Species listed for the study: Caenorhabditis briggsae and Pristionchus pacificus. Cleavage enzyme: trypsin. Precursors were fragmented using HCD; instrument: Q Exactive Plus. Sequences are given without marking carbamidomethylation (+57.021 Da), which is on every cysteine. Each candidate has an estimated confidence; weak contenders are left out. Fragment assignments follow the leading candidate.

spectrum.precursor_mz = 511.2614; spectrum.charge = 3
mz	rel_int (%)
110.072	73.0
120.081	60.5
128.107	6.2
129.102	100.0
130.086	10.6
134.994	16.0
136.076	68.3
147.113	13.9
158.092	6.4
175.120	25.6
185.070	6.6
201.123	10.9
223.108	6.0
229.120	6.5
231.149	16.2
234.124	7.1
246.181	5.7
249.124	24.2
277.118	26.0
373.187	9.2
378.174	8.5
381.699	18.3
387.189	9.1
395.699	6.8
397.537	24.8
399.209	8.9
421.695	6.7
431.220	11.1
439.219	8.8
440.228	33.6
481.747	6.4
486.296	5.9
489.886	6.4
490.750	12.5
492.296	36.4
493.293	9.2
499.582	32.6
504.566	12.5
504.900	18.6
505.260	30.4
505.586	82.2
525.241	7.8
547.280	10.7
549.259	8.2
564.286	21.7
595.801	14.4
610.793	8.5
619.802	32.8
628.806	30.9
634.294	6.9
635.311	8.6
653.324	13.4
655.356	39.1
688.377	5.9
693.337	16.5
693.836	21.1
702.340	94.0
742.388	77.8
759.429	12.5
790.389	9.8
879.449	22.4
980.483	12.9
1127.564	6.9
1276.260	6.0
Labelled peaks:
110.072  imm(H)
120.081  imm(F)
136.076  imm(Y)
158.092  y1-NH3
175.120  y1
249.124  int(FT)
277.118  int(FE)
387.189  b6-NH3 2+
395.699  b6 2+
431.220  y7-H2O 2+
439.219  b7 2+
440.228  y7 2+
481.747  y8-H2O 2+
490.750  y8 2+
492.296  y4
505.260  parent-H2O 3+
505.586  parent-NH3 3+
549.259  b9 2+
564.286  y9 2+
619.802  y10-H2O 2+
628.806  y10 2+
635.311  b5-H2O
653.324  b5
655.356  y5
693.337  y11-H2O 2+
693.836  y11-NH3 2+
702.340  y11 2+
742.388  y6
790.389  b6
879.449  y7
980.483  y8
1127.564  y9
Best hit: KFEFTHSYGLFR, 99%
PTMs: none
Theoretical neutral mass: 1530.7619 Da
Precursor mass error: +0.3 ppm
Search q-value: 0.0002
Measured neutral mass: 1530.762 Da
Stretches of unproven order: L10-F11